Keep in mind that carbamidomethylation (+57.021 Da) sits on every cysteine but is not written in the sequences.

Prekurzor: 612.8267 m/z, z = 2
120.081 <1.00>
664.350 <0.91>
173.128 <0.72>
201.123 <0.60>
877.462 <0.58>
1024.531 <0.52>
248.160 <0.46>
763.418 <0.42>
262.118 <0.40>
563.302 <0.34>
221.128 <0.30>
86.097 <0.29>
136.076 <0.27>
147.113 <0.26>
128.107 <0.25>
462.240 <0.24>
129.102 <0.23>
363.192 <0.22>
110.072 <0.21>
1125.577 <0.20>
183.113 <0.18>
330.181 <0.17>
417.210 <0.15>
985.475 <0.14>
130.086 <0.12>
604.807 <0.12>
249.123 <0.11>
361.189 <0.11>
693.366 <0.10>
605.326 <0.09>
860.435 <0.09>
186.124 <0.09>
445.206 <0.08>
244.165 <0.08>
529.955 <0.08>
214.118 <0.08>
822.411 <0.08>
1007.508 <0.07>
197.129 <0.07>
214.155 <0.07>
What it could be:
1. VTFNVTTVDTK, probability 0.99
Mods: none
Elemental formula: C54H89N13O19
Calculated monoisotopic mass: 1223.6398 Da
Error: -0.8 ppm
Bond coverage: 8 of 10
Observed mass: 1223.639 Da
Residues whose order the peaks leave open: T7-D9
Annotation:
120.081 <1.00> "imm(F)"
664.350 <0.91> "y6"
173.128 <0.72> "a2"
201.123 <0.60> "b2"
877.462 <0.58> "y8"
1024.531 <0.52> "y9"
248.160 <0.46> "y2"
763.418 <0.42> "y7"
262.118 <0.40> "internal-FN"
563.302 <0.34> "y5"
221.128 <0.30> "internal-TF-28"
86.097 <0.29> "?"
136.076 <0.27> "?"
147.113 <0.26> "y1"
128.107 <0.25> "?"
462.240 <0.24> "?"
129.102 <0.23> "y1-18"
363.192 <0.22> "?"
110.072 <0.21> "?"
1125.577 <0.20> "y10"
183.113 <0.18> "b2-18"
330.181 <0.17> "b3-18"
417.210 <0.15> "?"
985.475 <0.14> "?"
130.086 <0.12> "y1-17"
604.807 <0.12> "?"
249.123 <0.11> "internal-TF"
361.189 <0.11> "internal-FNV"
693.366 <0.10> "?"
605.326 <0.09> "?"
860.435 <0.09> "y8-17"
186.124 <0.09> "internal-NV-28"
445.206 <0.08> "b4-17"
244.165 <0.08> "?"
529.955 <0.08> "?"
214.118 <0.08> "internal-NV"
822.411 <0.08> "?"
1007.508 <0.07> "y9-17"
197.129 <0.07> "?"
214.155 <0.07> "?"

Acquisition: Sample from Homo sapiens. Experimental condition: run type: fraction series; strain: Hep3B; material: cells; health: hepatocellular carcinoma; method: Q Exactive, data-dependent LC-MS/MS; fraction: fraction 6. Fragmented using HCD.